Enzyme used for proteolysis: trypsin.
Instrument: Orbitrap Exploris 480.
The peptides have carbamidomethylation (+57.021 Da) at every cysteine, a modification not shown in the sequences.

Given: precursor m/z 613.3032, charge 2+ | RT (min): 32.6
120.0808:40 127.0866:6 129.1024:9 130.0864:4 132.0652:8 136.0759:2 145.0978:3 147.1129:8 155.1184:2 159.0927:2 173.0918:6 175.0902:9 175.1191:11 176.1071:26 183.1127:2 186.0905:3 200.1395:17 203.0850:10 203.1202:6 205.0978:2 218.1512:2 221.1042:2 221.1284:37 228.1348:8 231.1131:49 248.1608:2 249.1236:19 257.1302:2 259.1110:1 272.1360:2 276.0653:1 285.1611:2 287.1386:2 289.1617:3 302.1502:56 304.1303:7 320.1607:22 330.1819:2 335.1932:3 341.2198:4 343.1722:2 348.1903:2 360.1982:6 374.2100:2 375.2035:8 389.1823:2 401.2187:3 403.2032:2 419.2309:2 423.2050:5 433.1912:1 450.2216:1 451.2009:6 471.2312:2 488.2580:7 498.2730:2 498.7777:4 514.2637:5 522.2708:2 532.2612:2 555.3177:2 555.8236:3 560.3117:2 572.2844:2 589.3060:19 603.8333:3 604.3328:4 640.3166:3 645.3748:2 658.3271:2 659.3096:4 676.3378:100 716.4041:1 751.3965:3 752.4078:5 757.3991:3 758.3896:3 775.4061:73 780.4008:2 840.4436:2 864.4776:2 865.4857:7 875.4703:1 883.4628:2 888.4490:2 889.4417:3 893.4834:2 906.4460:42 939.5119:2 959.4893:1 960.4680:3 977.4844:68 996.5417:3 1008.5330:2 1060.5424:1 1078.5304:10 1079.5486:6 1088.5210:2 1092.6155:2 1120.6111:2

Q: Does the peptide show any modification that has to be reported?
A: No modifications to list.

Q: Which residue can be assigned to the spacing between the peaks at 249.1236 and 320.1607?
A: The spacing comes out at 71.0371. That corresponds to alanine (A), residue mass 71.0371.

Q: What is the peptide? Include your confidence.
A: FTAMVSTQANR
Chance of being right: 0.99
Alternative assignments: -

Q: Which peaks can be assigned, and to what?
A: y1 at 175.1191; y2 at 289.1617; y3 at 360.1982; y4 at 488.2580; y5 at 589.3060; y6 at 676.3378; y7 at 775.4061; y8 at 906.4460; y9 at 977.4844; y10 at 1078.5304; b2 at 249.1236; b3 at 320.1607; b4 at 451.2009; y2-NH3 at 272.1360; y3-NH3 at 343.1722; y4-NH3 at 471.2312; y5-NH3 at 572.2844; y6-H2O at 658.3271; y6-NH3 at 659.3096; y7-H2O at 757.3991; b2-H2O at 231.1131; b3-H2O at 302.1502; b4-H2O at 433.1912; b5-H2O at 532.2612; a2 at 221.1284; a4 at 423.2050; internal TA-CO at 145.0978; internal TA at 173.0918; internal AM-CO at 175.0902; internal AM at 203.0850; internal TAM at 304.1303; internal TAMV at 403.2032; Imm-F at 120.0808

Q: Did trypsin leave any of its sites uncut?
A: Count: 0.

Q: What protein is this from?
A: chitinase (A0A8C4EXT0), residues 106 to 116 (not unique: other genes encoding it, 5).

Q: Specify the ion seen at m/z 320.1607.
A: Ion: b3. m/z: 320.1607. Corresponds to the first 3 residues (FTA), charge 1+.